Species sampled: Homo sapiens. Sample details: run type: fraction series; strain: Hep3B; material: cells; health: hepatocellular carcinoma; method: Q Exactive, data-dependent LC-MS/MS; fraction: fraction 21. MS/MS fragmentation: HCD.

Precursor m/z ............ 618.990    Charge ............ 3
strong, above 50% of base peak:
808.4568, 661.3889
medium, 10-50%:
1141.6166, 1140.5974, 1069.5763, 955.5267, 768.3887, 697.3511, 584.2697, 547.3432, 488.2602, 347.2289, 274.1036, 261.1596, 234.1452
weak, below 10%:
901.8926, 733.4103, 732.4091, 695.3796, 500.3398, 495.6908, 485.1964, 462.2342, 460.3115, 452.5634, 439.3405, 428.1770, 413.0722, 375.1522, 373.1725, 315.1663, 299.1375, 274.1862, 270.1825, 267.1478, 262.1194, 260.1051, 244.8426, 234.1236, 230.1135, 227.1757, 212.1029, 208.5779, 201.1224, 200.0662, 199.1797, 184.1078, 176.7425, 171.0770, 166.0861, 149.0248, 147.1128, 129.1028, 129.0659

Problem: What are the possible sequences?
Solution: GATSEGVLANFFNSLLSK
Probability correct: 99%
Lower-ranked matches: n/a

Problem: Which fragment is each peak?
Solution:
b2+	129.07
y1-H2O+	129.10
y1+	147.11
int LL-CO	199.18
int SL	201.12
b3-H2O+	212.10
int LL	227.18
b3+	230.11
int NF-CO	234.12
y2+	234.15
int NF	262.12
int GVL	270.18
int SEG	274.10
b4-H2O+	299.14
int NSL	315.17
y3+	347.23
int SEGV	373.17
int TSEG	375.15
b5-H2O+	428.18
y4+	460.31
int FNSL	462.23
b6-H2O+	485.20
y5+	547.34
b7-H2O+	584.27
y6+	661.39
b8-H2O+	697.35
b9-H2O+	768.39
y7+	808.46
y8+	955.53
y9+	1069.58
y10+	1140.60

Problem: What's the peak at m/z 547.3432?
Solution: m/z 547.3432 is y5+: the last 5 residues (SLLSK), charge 1+.